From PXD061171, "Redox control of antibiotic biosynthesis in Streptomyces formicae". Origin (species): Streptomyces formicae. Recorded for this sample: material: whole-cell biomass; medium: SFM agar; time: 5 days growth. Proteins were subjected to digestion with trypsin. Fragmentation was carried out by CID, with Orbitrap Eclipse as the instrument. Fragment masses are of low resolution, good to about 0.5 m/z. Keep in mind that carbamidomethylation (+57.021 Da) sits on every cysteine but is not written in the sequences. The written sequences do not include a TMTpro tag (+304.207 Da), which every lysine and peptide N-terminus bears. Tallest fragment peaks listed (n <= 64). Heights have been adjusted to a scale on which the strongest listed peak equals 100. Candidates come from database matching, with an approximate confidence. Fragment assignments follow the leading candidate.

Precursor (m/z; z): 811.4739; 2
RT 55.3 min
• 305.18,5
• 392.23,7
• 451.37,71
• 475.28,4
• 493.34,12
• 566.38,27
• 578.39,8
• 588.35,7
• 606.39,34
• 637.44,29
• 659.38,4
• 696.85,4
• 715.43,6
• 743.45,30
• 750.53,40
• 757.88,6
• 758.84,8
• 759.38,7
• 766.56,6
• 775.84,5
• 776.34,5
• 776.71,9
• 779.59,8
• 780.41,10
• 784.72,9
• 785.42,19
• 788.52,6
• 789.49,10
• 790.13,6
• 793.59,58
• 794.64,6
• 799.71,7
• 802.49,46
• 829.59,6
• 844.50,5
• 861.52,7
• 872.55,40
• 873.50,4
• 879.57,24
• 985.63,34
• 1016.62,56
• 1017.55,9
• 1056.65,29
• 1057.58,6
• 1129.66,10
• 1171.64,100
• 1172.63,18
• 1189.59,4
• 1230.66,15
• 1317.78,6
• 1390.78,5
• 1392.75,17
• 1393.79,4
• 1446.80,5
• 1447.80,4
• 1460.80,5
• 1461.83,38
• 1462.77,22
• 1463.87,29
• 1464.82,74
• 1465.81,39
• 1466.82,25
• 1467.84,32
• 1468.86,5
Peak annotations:
y1 +K: 451.37
y2 +D: 566.38
y3 +A: 637.44
y4 +L: 750.53
y5 +E: 879.57
y6 +H: 1016.62
y7 +I: 1129.66
y8 +T: 1230.66
b1 +S: 392.23
b2 +T: 493.34
b3 +I: 606.39
b4 +H: 743.45
b5 +E: 872.55
b6 +L: 985.63
b7 +A: 1056.65
b8 +D: 1171.64
y5-18: 861.52
b2-18: 475.28
b3-18: 588.35
a3: 578.39
a4: 715.43
a5: 844.50
precursor-18^2+: 802.49
b5 M+1: 873.50
y6 M+1: 1017.55
b7 M+1: 1057.58
b8 M+1: 1172.63
Rank 1: STIHELADK (firm, 99%)
Formula: C59[13C]14H122N14[15N]4O22
Calculated monoisotopic mass: 1620.9332 Da
Precursor error: +0.0 ppm
Explained intensity: 56%
Cleavages seen: 8 of 8
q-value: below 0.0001
Protein: Putative membrane protein (KY5_2011c, A0A291Q5N9)
Protein positions: 114-122
Neutral mass: 1620.933 Da
Stretches of unproven order: none